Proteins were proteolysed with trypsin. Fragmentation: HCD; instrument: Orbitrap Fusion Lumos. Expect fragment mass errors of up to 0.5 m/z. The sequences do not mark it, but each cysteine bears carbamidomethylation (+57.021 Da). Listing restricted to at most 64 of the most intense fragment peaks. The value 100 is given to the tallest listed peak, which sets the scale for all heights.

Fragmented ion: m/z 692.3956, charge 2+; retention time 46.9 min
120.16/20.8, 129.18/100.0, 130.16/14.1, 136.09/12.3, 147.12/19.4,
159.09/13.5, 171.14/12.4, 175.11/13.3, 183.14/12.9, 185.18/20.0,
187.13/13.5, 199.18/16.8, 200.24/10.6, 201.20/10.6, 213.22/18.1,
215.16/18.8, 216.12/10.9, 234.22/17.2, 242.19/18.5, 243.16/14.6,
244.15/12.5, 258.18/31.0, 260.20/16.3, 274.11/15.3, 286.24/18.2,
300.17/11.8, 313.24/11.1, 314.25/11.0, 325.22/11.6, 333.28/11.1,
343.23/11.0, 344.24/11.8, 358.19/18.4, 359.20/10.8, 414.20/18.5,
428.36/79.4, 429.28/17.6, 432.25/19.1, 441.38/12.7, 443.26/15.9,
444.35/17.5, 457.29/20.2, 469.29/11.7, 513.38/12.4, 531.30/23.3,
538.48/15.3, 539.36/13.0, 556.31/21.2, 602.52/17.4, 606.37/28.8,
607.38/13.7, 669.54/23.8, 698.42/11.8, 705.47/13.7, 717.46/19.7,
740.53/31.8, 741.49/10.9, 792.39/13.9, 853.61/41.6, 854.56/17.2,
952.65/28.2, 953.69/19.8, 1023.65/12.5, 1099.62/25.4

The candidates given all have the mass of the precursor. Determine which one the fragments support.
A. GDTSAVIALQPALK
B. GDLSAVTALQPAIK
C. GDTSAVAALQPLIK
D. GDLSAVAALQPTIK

A, sequence GDTSAVIALQPALK. Count of matched b and y ions: 13 for A, 9 for B, 11 for C and 6 for D.

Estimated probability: 0.99
Marked peaks:
- y1-H2O, 129.18
- y1, 147.12
- y2-H2O, 242.19
- y2, 260.20
- b3, 274.11
- y3-H2O, 313.24
- a4, 333.28
- b4-H2O, 343.23
- b5-H2O, 414.20
- y4, 428.36
- y4 isotope, 429.28
- b5, 432.25
- b6, 531.30
- y5-H2O, 538.48
- y5, 556.31
- y12++, 606.37
- y6, 669.54
- y7, 740.53
- y7 isotope, 741.49
- y8, 853.61
- y8 isotope, 854.56
- y9, 952.65
- y9 isotope, 953.69
- y10, 1023.65